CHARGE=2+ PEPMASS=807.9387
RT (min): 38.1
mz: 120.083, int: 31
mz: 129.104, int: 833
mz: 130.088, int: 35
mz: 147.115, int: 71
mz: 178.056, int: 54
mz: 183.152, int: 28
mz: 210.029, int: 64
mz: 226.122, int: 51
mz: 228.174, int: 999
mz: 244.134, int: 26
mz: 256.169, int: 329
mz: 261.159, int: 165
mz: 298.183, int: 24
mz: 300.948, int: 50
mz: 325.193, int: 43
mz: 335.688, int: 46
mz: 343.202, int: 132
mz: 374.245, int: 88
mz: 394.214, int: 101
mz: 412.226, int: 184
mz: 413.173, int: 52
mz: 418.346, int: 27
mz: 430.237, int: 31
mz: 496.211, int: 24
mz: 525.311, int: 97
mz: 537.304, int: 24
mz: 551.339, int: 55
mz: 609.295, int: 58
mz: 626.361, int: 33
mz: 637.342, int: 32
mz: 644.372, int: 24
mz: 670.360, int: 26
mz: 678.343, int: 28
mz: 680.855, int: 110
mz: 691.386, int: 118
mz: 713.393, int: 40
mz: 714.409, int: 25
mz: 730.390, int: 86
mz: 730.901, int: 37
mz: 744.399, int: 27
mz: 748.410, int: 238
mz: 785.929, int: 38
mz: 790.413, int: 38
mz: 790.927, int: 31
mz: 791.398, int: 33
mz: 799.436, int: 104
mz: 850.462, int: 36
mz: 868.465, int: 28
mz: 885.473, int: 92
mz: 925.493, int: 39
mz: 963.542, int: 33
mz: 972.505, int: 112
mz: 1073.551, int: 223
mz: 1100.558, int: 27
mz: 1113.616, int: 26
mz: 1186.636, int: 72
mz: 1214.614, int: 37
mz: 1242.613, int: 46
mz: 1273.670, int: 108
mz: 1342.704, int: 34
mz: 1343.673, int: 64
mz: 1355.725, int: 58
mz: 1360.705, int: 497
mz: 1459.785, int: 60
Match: KSIESELNYPGHIK
Posterior probability: 90%
Modifications: none | Elemental formula: C72H115N19O23 | Monoisotopic mass: 1613.8413 Da | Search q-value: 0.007 | Protein: Ribonuclease Y (rny, A0A1D2LR56) | Location: 493-506 | Taxon: Brochothrix thermosphacta | Observed mass: 1613.863 Da
Peaks accounted for: 130.088 (y1-NH3); 147.115 (y1); 394.214 (b7++); 551.339 (y5); 678.343 (b12++)

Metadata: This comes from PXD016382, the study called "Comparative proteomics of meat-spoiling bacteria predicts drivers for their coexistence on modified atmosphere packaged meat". Conditions of this sample: material: bacterial cells; medium: meat simulation medium; time: exponential growth phase. Proteins were proteolysed with trypsin. MS2 spectra: HCD, acquired on Q Exactive HF-X.